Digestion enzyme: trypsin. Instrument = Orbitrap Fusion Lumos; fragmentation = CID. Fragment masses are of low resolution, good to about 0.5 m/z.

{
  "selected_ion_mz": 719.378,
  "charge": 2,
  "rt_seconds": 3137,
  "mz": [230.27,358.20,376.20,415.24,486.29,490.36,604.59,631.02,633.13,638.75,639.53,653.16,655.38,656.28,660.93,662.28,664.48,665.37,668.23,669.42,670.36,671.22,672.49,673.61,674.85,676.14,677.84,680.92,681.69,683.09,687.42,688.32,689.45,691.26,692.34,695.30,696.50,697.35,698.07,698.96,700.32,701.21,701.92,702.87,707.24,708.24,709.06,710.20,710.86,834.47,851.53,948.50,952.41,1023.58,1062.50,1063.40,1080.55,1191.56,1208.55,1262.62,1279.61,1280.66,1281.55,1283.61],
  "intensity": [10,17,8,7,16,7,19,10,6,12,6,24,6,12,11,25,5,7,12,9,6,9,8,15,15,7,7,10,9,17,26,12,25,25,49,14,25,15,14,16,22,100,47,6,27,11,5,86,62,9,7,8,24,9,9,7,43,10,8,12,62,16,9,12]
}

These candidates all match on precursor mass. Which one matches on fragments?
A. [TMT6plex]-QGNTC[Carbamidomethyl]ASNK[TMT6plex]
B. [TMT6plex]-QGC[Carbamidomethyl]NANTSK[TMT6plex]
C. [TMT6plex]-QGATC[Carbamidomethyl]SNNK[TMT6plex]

Select C ([TMT6plex]-QGATC[Carbamidomethyl]SNNK[TMT6plex]). Count the b and y ions that match: 8 for A, 7 for B and 14 for C.

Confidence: near certain
What each peak is:
358.20: b1
376.20: y1
415.24: b2
486.29: b3
490.36: y2
691.26: y4
710.20: p-H2O++
834.47: b6
851.53: y5
948.50: b7
952.41: y6
1023.58: y7
1062.50: b8
1080.55: y8